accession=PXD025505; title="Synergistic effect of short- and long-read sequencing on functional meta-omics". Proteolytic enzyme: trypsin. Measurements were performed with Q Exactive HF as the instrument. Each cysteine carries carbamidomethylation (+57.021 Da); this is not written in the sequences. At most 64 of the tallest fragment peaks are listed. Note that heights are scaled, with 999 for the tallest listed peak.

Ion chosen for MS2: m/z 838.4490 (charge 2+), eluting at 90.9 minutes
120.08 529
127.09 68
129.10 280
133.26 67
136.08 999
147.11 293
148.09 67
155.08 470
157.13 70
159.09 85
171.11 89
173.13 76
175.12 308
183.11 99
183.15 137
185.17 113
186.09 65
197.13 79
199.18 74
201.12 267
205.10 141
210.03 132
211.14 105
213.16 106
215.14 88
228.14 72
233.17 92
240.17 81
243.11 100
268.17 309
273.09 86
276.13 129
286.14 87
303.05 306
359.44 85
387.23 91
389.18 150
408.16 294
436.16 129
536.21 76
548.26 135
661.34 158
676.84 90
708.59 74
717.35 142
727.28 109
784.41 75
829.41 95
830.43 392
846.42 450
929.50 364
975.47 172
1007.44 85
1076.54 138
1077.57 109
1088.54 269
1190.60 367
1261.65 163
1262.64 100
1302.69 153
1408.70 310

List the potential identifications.
GPIFANFVLADEINR
Estimated confidence: fairly high

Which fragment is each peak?
120.08 is imm F, 127.09 is a2, 155.08 is b2, 175.12 is y1, 240.17 is a3, 268.17 is b3, 717.35 is y6, 829.41 is b8-NH3, 830.43 is y7, 929.50 is y8, 1190.60 is y10, 1261.65 is y11, 1408.70 is y12

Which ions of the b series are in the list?
b2 and b3.

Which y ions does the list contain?
y1, y6, y7, y8, y10, y11 and y12.

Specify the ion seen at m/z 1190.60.
m/z 1190.60 = y10; the last 10 residues (NFVLADEINR), charge 1+.